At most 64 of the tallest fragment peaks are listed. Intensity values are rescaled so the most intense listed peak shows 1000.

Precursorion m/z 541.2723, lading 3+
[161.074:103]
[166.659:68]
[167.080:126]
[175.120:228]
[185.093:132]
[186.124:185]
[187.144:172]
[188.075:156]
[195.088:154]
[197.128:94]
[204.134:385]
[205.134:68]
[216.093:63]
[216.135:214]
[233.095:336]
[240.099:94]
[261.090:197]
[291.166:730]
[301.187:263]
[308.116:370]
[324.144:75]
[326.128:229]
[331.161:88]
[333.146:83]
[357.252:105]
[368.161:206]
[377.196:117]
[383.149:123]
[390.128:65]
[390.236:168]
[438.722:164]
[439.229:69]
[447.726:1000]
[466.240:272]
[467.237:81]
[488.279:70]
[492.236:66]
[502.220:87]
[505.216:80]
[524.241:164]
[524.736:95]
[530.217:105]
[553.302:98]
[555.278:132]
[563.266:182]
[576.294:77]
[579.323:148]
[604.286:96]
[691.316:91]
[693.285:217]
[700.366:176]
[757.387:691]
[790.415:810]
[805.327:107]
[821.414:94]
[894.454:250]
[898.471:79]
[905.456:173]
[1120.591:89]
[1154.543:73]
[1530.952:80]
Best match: MEQLSKDPNIYQR 99%
Intensity explained: 20%
Bond coverage: 7 of 12
Precursor neutral mass: 1620.795 Da
Order not fixed by the main ion series: M1-E2, Q3-L4, S5-K6, P8-N9, Y11-Q12
Explained peaks: 175.12 -> y_1 | 233.10 -> a_2 | 261.09 -> b_2 | 466.24 -> y_3 | 579.32 -> y_4 | 790.42 -> y_6 | 905.46 -> y_7 | 1120.59 -> y_9

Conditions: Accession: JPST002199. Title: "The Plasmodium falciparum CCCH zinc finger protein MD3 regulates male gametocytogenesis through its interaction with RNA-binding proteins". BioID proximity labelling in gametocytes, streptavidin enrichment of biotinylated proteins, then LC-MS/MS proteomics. The sample: organism: Plasmodium falciparum. Proteolysis was carried out with trypsin. Fragmentation type: HCD.